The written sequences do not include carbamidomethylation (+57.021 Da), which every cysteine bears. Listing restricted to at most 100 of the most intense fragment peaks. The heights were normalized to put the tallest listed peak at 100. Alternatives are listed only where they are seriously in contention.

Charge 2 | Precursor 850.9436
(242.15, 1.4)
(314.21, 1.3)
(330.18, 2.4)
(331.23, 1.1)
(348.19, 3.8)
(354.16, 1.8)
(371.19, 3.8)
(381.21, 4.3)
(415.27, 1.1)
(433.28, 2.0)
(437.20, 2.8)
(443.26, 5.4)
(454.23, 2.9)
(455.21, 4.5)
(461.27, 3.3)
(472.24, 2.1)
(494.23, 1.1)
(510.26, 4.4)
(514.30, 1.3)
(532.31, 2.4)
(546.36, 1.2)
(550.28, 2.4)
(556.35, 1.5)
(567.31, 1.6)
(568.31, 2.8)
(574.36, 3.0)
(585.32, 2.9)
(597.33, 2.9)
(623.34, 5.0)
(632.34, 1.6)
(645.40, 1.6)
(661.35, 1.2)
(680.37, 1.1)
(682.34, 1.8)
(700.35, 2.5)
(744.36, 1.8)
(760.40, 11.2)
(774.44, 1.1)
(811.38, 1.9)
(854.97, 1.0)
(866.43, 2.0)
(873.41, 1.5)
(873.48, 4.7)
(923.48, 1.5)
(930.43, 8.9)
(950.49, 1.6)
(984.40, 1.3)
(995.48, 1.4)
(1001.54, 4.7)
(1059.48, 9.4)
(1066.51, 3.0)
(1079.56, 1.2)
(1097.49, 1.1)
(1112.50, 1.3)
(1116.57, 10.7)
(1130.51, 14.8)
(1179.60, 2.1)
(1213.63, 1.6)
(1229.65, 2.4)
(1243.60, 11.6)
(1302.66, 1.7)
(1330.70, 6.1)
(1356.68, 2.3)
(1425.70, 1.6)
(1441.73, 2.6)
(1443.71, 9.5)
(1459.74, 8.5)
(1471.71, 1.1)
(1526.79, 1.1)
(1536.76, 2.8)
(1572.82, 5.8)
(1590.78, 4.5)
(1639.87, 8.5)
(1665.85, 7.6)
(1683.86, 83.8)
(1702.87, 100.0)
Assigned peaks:
- y3 +YAK, 381.21
- y4 +E, 510.26
- y5 +L, 623.34
- y6 +H, 760.40
- y7 +L, 873.48
- y8 +Q, 1001.54
- y9 +D, 1116.57
- y10 +I, 1229.65
- y11 +T, 1330.70
- y12 +E, 1459.74
- y13 +L, 1572.82
- b2 +QL, 242.15
- b3 +E, 371.19
- b4 +T, 472.24
- b5 +I, 585.32
- b6 +D, 700.35
- y12-18, 1441.73
- b3-17, 354.16
- b4-18, 454.23
- b4-17, 455.21
- b5-18, 567.31
- b6-18, 682.34
- b7-17, 811.38
- b8-18, 923.48
- b11-18, 1302.66
- b13-18, 1536.76
- internal DQLH, 494.23
Hits:
  QLETIDQLHLEYAK: confident, 99%
Modifications: none; Elemental formula: C76H121N19O25; Calculated mass: 1699.8781 Da; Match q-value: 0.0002; From protein: Alpha-actinin-4 (Actn4, P57780); Position in protein: 523-536; Taxon: Mus musculus

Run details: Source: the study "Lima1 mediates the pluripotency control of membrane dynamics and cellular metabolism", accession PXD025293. The sample material stems from Mus musculus. Conditions of this sample: treatment: proximity-dependent biotinylation of Lima1 interactors; extract: anti-biotin antibody enrichment of biotinylated peptides. Peptides were produced with trypsin as the protease. Note that the instrument was timsTOF Pro. Peaks come from MaxQuant's processed lists, in which most multiply charged fragments are given as 1+.